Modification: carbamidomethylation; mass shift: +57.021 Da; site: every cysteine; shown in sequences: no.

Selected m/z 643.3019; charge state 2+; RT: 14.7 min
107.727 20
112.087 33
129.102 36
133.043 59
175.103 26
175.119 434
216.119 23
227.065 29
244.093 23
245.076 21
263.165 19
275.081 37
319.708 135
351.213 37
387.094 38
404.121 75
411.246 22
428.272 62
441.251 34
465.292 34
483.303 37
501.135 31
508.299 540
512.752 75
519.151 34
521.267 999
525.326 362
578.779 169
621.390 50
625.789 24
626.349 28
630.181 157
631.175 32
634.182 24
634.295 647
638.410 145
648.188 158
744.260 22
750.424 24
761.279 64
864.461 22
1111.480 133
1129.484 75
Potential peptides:
1. EDCNELPPRR (99%)
Precursor mass error: +0.9 ppm; Share of listed intensity explained: 93%; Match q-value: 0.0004; Source protein: Complement factor H (CFH, P08603); Position in protein: 19-28; Neutral mass: 1284.589 Da; Specificity: one end was not made by the enzyme; Residues the ladder does not order: P8-R9
Fragment matches:
- 112.087: immonium R-NH3
- 133.043: immonium C(cam)
- 175.119: y1
- 227.065: b2-H2O
- 244.093: int NE
- 245.076: b2
- 275.081: int CN
- 319.708: y5(2+)
- 351.213: int PPR
- 387.094: b3-H2O
- 404.121: int CNE
- 411.246: y3-NH3
- 428.272: y3
- 441.251: y7(2+)
- 501.135: b4-H2O
- 508.299: y4-NH3
- 512.752: y8-NH3(2+)
- 519.151: b4
- 521.267: y8(2+)
- 525.326: y4
- 578.779: y9(2+)
- 621.390: y5-NH3
- 630.181: b5-H2O
- 634.295: precursor-H2O(2+)
- 638.410: y5
- 648.188: b5
- 744.260: b6-NH3
- 750.424: y6-NH3
- 761.279: b6
- 864.461: y7-NH3
- 1111.480: b9

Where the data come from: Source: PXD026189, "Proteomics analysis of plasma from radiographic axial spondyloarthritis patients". Species sampled: Homo sapiens. Plasma proteomics of biologic-naive axial spondyloarthritis patients before and during treatment with the TNF inhibitor adalimumab, sampled at baseline, day 3-5, week 2 and week 14. Patients were classified as responders or non-responders by ASAS20 at week 14 to find markers of treatment effect and response. Conditions of this sample: material: depleted plasma; time: baseline; treatment: none (pre-treatment); clinical group: axial spondyloarthritis, responder. Enzyme: trypsin. Which instrument? Q Exactive HF.